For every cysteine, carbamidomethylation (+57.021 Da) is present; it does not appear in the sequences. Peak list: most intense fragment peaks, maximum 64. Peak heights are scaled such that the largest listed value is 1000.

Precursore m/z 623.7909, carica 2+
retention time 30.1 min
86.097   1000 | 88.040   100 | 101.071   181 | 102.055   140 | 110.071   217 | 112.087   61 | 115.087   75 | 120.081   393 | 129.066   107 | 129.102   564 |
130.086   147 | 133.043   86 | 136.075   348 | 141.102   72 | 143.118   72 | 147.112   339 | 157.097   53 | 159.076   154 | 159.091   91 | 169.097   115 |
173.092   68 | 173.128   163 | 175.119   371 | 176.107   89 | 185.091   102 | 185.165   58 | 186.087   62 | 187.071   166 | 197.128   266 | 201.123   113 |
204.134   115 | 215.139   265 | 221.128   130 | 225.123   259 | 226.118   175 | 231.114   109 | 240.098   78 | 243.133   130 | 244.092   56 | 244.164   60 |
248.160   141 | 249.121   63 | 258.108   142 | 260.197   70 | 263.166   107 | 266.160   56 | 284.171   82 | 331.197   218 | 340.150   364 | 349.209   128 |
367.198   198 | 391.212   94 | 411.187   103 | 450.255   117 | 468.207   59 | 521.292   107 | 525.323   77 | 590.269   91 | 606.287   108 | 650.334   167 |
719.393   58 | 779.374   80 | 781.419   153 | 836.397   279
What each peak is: 147.112 = y1 +K; 248.160 = y2 +T; 349.209 = y3 +T; 450.255 = y4 +T; 521.292 = y5 +A; 650.334 = y6 +E; 779.374 = y7 +E; 836.397 = y8 +G; 225.123 = b2 +(-17.03)-QL; 340.150 = b3 +D; 411.187 = b4 +A; 468.207 = b5 +G; 129.102 = y1-H2O; 130.086 = y1-NH3; 331.197 = y3-H2O; 197.128 = a2; 240.098 = int. AGE-H2O; 244.092 = int. DAG; 258.108 = int. AGE; 86.097 = immonium L/I; 88.040 = immonium D; 101.071 = immonium Q; 102.055 = immonium E
Match: (-17.03)-QLDAGEEATTTK
Probability: 0.99
PTMs: cyclisation to pyroglutamate on the N-terminus
Monoisotopic mass: 1245.5725 Da
Intensity explained: 49%
Backbone bonds with an ion: 10 of 11
From protein: Prolyl 4-hydroxylase subunit alpha-2 (P4HA2, O15460)
Taxon: Homo sapiens
Order not fixed by the main ion series: Q1-L2

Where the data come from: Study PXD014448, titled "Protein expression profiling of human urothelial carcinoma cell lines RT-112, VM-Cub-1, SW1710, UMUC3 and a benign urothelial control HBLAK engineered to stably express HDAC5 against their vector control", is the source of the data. The sample was prepared from Homo sapiens. Sample conditions: strain: HBLAK; material: cultured cells; genotype: empty vector control; health: benign urothelial; medium: CnT-Prime epithelial culture medium. The digesting enzyme was trypsin. Spectra were recorded on Q Exactive using HCD fragmentation.